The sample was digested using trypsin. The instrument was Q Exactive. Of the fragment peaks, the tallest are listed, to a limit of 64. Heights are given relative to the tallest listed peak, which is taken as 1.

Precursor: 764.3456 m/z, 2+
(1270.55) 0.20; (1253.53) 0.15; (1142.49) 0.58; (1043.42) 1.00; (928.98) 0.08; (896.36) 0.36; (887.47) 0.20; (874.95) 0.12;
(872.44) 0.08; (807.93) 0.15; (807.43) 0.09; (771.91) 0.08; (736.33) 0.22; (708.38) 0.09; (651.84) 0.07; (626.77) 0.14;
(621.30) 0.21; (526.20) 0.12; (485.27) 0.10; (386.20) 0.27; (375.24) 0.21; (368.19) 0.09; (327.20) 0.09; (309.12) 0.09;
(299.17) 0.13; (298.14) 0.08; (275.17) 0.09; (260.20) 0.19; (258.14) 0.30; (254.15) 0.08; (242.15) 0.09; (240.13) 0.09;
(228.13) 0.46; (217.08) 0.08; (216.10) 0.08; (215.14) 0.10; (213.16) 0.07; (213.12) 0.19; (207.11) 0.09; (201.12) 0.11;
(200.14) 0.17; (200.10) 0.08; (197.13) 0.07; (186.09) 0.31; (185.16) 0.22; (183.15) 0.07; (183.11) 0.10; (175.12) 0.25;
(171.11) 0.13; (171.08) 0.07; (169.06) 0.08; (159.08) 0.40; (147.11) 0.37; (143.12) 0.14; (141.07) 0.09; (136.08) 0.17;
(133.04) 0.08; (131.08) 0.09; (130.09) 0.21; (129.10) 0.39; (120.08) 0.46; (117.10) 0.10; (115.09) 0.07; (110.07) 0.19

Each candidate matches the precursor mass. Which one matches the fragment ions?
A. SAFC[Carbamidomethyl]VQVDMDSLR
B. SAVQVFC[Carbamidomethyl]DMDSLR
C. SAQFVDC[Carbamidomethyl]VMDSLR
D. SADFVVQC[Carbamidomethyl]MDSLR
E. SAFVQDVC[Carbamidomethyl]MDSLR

B, that is, SAVQVFC[Carbamidomethyl]DMDSLR. b and y ions matched to peaks: 5 for A, 12 for B, 4 for C, 4 for D and 4 for E.

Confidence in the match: 90%
Interpreted peaks: 175.12 = y1, 375.24 = y3, 621.30 = y5, 736.33 = y6, 896.36 = y7, 1043.42 = y8, 1142.49 = y9, 1270.55 = y10, 159.08 = b2, 258.14 = b3, 386.20 = b4, 485.27 = b5, 1253.53 = y10-NH3, 626.77 = y10-H2O^2, 141.07 = b2-H2O, 240.13 = b3-H2O, 368.19 = b4-H2O, 131.08 = a2, 143.12 = AV-CO internal, 171.11 = AV internal, 183.11 = SL-H2O internal, 200.14 = VQ-CO internal, 201.12 = SL internal, 228.13 = VQ internal, 299.17 = AVQ internal, 327.20 = VQV internal, 120.08 = immonium F, 133.04 = immonium C(cam)